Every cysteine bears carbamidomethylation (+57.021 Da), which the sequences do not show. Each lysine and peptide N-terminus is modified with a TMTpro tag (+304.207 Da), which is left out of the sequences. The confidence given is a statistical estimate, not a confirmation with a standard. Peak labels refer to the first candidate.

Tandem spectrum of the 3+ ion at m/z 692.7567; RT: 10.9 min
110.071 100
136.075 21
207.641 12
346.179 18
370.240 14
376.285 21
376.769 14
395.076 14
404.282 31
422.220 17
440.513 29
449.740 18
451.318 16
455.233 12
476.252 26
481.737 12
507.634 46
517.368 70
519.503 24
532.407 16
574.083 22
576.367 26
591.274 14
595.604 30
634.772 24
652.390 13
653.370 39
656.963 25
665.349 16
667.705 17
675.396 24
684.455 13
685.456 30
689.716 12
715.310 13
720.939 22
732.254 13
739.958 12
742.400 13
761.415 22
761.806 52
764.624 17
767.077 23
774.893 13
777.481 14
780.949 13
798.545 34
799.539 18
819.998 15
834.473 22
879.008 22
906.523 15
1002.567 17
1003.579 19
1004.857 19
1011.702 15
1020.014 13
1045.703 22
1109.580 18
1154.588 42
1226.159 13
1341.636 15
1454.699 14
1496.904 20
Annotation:
  451.318 y1 +K
  761.415 y3 +YM[Oxidation]
  449.740 y4^2 +H
  404.282 b1 +V
  517.368 b2 +L
  685.456 b4 +PA
  798.545 b5 +L
  739.958 b11^2
  834.473 y4-64
  1002.567 y6-64
  376.285 a1
  110.071 imm. H
  136.075 imm. Y
Best candidate: VLPALVIPAHYM[Oxidation]K
Est. probability: 99%
Molecular formula: C86[13C]14H164N18[15N]4O22S; Calculated monoisotopic mass: 2075.2462 Da; Explained intensity: 29%

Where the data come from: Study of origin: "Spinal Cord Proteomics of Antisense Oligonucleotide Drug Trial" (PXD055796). The sample analysed here came from Homo sapiens. Recorded for this sample: run type: fraction series; material: spinal cord tissue; extract: high-pH reversed-phase peptide fraction; fraction: 54. Proteins were proteolysed with trypsin. MS instrument: Orbitrap Astral | fragmentation: HCD.